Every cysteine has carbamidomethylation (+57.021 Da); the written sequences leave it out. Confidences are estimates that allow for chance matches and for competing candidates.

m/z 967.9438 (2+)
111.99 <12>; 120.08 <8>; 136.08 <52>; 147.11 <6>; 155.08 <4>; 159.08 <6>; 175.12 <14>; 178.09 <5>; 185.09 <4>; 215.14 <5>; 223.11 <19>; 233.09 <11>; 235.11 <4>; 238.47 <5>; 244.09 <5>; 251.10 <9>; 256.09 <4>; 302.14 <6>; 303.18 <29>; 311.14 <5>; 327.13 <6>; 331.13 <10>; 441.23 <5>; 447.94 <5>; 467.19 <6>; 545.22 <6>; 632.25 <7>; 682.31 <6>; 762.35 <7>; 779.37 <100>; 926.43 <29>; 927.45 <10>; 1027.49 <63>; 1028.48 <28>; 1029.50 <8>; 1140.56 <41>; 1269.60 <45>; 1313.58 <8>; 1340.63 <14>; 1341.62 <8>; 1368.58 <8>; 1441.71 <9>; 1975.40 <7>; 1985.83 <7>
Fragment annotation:
| m/z | ion |
|---|---|
| 175.12 | y1 |
| 303.18 | y3 |
| 682.31 | y6 |
| 779.37 | y7 |
| 926.43 | y8 |
| 1027.49 | y9 |
| 1140.56 | y10 |
| 1269.60 | y11 |
| 1340.63 | y12 |
| 1441.71 | y13 |
| 251.10 | b2 |
| 762.35 | y7-NH3 |
| 233.09 | b2-H2O |
| 223.11 | a2 |
| 159.08 | int. SA |
| 185.09 | int. PS |
| 215.14 | int. IT |
| 244.09 | int. AGD |
| 302.14 | int. TAE |
| 331.13 | int. SAGD |
| 120.08 | immonium F |
| 136.08 | immonium Y |
Possible peptides:
  YSAGDTAEITFPSYEGAR: near certain, 99%
Mods: none
Precursor error: +1.9 ppm
Bond coverage: 11 of 17
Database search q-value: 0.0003
Observed mass: 1933.873 Da

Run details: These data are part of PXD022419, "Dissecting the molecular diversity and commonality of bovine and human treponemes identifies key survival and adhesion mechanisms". Sample conditions: organism: Treponema pedis; material: cell pellet. enzyme=trypsin. Spectrometer: Q Exactive.